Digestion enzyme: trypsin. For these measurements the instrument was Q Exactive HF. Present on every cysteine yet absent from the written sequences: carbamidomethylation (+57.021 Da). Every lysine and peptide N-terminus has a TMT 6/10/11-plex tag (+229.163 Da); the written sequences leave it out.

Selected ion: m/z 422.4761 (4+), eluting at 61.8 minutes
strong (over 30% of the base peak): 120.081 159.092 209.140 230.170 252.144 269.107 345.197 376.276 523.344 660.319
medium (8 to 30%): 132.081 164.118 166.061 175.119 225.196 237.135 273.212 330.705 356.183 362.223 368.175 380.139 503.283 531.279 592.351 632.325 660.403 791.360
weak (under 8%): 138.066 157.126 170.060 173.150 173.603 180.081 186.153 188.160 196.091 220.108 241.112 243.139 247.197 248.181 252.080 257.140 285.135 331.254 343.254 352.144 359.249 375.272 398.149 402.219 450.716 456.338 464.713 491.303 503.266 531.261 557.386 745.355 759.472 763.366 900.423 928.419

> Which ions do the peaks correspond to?
376.276 -> y1; 523.344 -> y2; 660.403 -> y3; 330.705 -> y3^2+; 759.472 -> y4; 345.197 -> b1; 531.279 -> b2; 660.319 -> b3; 791.360 -> b4; 928.419 -> b5; 464.713 -> b5^2+; 359.249 -> y1-NH3; 503.283 -> a2; 632.325 -> a3; 763.366 -> a4; 900.423 -> a5; 209.140 -> internal HV-CO; 237.135 -> internal HV; 241.112 -> internal MH-CO; 257.140 -> internal HF-CO; 269.107 -> internal MH; 285.135 -> internal HF; 368.175 -> internal MHV; 380.139 -> internal EMH-H2O; 398.149 -> internal EMH; 120.081 -> immonium F; 159.092 -> immonium W; 230.170 -> intact tag

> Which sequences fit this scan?
DWEMHVHFK, probability 0.99